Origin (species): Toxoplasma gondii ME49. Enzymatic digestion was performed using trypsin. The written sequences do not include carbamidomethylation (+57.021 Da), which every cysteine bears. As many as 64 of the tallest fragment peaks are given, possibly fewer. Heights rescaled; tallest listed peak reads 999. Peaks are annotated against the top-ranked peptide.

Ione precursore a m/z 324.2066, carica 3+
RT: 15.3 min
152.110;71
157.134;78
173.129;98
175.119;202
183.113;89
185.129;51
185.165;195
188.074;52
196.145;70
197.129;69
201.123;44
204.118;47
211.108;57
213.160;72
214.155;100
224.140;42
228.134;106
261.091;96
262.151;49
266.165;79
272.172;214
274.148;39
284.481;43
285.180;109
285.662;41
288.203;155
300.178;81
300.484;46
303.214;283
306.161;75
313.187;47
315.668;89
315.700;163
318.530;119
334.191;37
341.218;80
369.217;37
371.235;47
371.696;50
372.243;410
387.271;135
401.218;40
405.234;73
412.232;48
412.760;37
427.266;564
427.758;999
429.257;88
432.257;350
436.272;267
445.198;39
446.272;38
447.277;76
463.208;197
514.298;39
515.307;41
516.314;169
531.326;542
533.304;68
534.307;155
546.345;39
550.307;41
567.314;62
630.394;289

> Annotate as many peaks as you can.
y1+ 175.119, y2+ 303.214, y2++ 152.110, y3+ 432.257, y4+ 531.326, y4++ 266.165, y5+ 630.394, y5++ 315.700, y6++ 372.243, y7++ 436.272, b2+ 228.134, b3+ 341.218, y4-NH3+ 514.298, y7-H2O++ 427.266, y7-NH3++ 427.758, b2-NH3+ 211.108, parent-NH3+++ 318.530, int LV-CO 185.165, int LV 213.160

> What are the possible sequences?
VQLVVEKR
Assignment confidence: confident, 99%

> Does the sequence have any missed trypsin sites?
Number missed: 1, directly after K7.